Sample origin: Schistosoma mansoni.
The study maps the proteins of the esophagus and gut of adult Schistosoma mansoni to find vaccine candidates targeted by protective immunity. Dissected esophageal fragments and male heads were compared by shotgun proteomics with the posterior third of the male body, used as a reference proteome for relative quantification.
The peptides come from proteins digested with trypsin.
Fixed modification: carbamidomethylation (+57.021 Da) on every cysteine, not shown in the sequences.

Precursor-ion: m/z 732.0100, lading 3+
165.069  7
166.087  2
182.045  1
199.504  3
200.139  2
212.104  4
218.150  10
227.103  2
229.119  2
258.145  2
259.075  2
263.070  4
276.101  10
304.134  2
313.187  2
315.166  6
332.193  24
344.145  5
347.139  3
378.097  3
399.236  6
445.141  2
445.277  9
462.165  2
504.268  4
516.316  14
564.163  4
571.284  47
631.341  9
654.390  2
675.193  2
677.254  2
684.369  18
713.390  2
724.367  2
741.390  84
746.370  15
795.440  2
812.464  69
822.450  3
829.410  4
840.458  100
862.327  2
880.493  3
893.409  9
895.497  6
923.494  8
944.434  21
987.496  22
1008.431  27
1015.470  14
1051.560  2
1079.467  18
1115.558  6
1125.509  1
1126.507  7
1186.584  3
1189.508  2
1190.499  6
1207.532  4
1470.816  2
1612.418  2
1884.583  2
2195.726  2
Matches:
- RLEGDIGVM[Oxidation]QADM[Oxidation]DDAINAK, probability 0.99
Modifications: oxidation on M9 and oxidation on M13
Chemical formula: C88H148N26O35S2
Monoisotopic mass: 2193.0042 Da
Mass error: +1.8 ppm
Share of listed intensity explained: 89%
Bonds covered: 15 of 19
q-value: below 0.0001
Assignments: y2-H2O at 200.139, y2 at 218.150, int(DI) at 229.119, int(DM[Oxidation]) at 263.070, int(M[Oxidation]Q) at 276.101, int(GVM[Oxidation]) at 304.134, y3-NH3 at 315.166, y3 at 332.193, int(M[Oxidation]QA) at 347.139, int(DM[Oxidation]D) at 378.097, b3 at 399.236, y4 at 445.277, int(M[Oxidation]QAD) at 462.165, y5 at 516.316, b5 at 571.284, y6 at 631.341, b6 at 684.369, b7-NH3 at 724.367, b7 at 741.390, y7 at 746.370, a8 at 812.464, b8-H2O at 822.450, y8-CH4SO at 829.410, b8 at 840.458, y8 at 893.409, b9-CH4SO at 923.494, y9-CH4SO at 944.434, b9 at 987.496, y9 at 1008.431, y10-CH4SO at 1015.470, b10-CH4SO at 1051.560, y10 at 1079.467, b10 at 1115.558, b11 at 1186.584, y11-H2O at 1189.508, y11-NH3 at 1190.499, y11 at 1207.532